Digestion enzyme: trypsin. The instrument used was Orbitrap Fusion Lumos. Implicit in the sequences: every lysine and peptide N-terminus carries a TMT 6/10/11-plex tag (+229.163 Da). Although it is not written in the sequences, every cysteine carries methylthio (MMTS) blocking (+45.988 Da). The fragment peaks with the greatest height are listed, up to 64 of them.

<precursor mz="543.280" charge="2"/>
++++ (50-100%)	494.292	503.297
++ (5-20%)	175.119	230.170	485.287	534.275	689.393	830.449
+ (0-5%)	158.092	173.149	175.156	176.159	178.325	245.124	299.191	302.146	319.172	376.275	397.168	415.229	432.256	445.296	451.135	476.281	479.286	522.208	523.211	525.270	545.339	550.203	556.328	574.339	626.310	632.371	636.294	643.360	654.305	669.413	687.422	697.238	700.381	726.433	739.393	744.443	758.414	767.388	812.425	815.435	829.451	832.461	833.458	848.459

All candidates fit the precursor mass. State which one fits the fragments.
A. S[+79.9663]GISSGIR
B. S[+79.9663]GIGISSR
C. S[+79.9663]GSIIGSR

Chosen: C (S[+79.9663]GSIIGSR). b and y ions with a match: 6 for A, 4 for B and 9 for C.

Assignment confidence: almost certain
Fragment ions: 158.092 [y1-NH3], 175.119 [y1], 230.170 [whole tag], 245.124 [y2-NH3], 302.146 [y3-NH3], 319.172 [y3], 397.168 [b1], 415.229 [y4-NH3], 432.256 [y4], 494.292 [parent-H3PO4 2+], 523.211 [b3-H2O], 534.275 [parent-H2O 2+], 545.339 [y5], 556.328 [b4-H3PO4], 626.310 [a4], 632.371 [y6], 636.294 [b4-H2O], 654.305 [b4], 669.413 [b5-H3PO4], 689.393 [y7], 726.433 [b6-H3PO4], 739.393 [a5], 767.388 [b5]